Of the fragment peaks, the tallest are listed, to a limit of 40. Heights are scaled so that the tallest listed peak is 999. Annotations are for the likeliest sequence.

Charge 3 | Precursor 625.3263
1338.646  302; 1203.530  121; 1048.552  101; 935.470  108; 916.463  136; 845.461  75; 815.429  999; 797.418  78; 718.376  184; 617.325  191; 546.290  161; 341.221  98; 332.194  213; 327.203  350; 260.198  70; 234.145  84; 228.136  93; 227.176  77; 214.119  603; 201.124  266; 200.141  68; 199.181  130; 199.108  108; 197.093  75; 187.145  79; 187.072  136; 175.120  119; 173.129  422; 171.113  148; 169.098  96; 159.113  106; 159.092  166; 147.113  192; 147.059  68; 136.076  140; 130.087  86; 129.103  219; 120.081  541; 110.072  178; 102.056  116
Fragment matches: none
Possible identities: unassigned
Measured neutral mass: 1872.957 Da

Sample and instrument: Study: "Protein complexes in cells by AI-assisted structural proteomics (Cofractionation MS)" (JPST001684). Sample source (organism): Bacillus subtilis subsp. subtilis str. 168. Sample conditions: strain: 168. Proteins were subjected to digestion with trypsin. Data were collected on Q Exactive.